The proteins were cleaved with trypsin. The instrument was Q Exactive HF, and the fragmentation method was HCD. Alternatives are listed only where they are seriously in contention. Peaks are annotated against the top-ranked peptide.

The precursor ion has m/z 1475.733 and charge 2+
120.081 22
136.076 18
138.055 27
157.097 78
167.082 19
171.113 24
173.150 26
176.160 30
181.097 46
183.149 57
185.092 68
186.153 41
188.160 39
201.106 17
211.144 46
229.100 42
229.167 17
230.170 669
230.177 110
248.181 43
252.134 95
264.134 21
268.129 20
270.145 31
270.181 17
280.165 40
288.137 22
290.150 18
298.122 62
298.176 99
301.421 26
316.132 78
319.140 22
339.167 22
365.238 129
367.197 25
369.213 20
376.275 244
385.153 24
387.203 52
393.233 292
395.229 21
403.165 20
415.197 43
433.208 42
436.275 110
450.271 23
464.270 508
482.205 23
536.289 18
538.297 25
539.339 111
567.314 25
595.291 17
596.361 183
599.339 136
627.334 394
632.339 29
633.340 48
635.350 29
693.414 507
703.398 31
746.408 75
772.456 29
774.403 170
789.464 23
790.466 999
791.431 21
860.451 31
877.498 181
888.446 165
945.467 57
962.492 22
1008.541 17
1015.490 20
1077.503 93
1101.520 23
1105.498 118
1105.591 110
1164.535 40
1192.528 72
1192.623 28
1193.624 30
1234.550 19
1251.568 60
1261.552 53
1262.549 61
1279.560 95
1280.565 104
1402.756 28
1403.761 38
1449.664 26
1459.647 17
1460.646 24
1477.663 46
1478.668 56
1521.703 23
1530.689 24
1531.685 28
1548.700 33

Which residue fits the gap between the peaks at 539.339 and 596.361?
A residue mass of 57.021, that of glycine (G), matches the observed gap of 57.022.

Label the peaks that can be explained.
imm(F) (120.081), imm(Y) (136.076), SP-CO internal (157.097), SP-H2O internal (167.082), PL-CO internal (183.149), SP internal (185.092), PM-CO internal (201.106), PL internal (211.144), PM internal (229.100), tag ion (230.170), PPG internal (252.134), PTA internal (270.145), PLS-H2O internal (280.165), SPM-H2O internal (298.122), PLS internal (298.176), SPM internal (316.132), FNG internal (319.140), SPPG internal (339.167), a(1) (365.238), PTAP internal (367.197), APLS internal (369.213), y(1) (376.275), b(1) (393.233), PLSP internal (395.229), SPMS internal (403.165), PPGY internal (415.197), a(2) (436.275), b(2) (464.270), YFNG internal (482.205), y(2) (539.339), PTAPLS internal (567.314), y(3) (596.361), a(3) (599.339), b(3) (627.334), y(4) (693.414), a(4) (746.408), b(4) (774.403), y(5) (790.466), a(5) (860.451), y(6) (877.498), b(5) (888.446), b(6) (945.467), y(7) (1008.541), a(7) (1077.503), b(7) (1105.498), y(8) (1105.591), a(8) (1164.535), b(8) (1192.528), y(9) (1192.623), y(9) 13C (1193.624), a(9) (1251.568), b(9)-H2O (1261.552), b(9)-H2O 13C (1262.549), b(9) (1279.560), b(9) 13C (1280.565), y(11) (1402.756), y(11) 13C (1403.761), a(11) (1449.664), b(11)-H2O (1459.647), b(11)-NH3 (1460.646), b(11) (1477.663), b(11) 13C (1478.668), b(12)-H2O (1530.689), b(12)-NH3 (1531.685), b(12) (1548.700)

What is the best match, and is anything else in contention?
[TMT6plex]-YAYFNGC[Carbamidomethyl]SSPTAPLSPMSPPGYK[TMT6plex]
P(correct): 99%

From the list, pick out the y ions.
y1, y2, y3, y4, y5, y6, y7, y8, y9 and y11.

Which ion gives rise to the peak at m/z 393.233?
m/z 393.233 is due to b(1), that is, the first residue (Y), charge 1+.